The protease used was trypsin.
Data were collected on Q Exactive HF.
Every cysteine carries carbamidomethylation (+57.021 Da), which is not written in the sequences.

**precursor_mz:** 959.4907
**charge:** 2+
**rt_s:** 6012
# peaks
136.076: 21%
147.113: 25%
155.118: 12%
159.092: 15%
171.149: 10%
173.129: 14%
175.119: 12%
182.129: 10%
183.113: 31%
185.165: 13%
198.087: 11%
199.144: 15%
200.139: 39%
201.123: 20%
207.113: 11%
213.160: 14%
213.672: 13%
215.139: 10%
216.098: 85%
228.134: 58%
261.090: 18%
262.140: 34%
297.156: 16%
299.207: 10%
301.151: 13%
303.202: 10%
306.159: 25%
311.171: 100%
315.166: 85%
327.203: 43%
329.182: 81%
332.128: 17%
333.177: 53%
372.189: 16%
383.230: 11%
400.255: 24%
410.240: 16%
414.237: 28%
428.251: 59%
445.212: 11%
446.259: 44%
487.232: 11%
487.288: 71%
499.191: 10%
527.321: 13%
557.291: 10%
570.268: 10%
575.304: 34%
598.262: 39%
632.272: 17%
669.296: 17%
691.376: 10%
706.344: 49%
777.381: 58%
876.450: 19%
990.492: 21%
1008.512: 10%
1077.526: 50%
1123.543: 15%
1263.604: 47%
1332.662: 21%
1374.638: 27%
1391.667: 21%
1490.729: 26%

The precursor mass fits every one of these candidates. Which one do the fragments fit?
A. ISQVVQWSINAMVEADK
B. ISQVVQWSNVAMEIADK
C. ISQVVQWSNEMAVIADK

The answer is B, ISQVVQWSNVAMEIADK.

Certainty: high, 99%
Assignments:
- 147.113: y1
- 262.140: y2
- 333.177: y3
- 446.259: y4
- 575.304: y5
- 706.344: y6
- 777.381: y7
- 876.450: y8
- 990.492: y9
- 1077.526: y10
- 1263.604: y11
- 1391.667: y12
- 1490.729: y13
- 201.123: b2
- 329.182: b3
- 428.251: b4
- 527.321: b5
- 315.166: y3-H2O
- 557.291: y5-H2O
- 487.232: y9-NH3^2
- 1374.638: y12-NH3
- 183.113: b2-H2O
- 311.171: b3-H2O
- 410.240: b4-H2O
- 173.129: a2
- 400.255: a4
- 171.149: VV-CO internal
- 198.087: SQ-H2O internal
- 199.144: VV internal
- 200.139: QV-CO internal
- 216.098: SQ internal
- 228.134: QV internal
- 261.090: ME internal
- 301.151: SNV internal
- 327.203: QVV internal
- 332.128: AME internal
- 372.189: SNVA internal
- 414.237: SQVV internal
- 445.212: AMEI internal
- 159.092: W immonium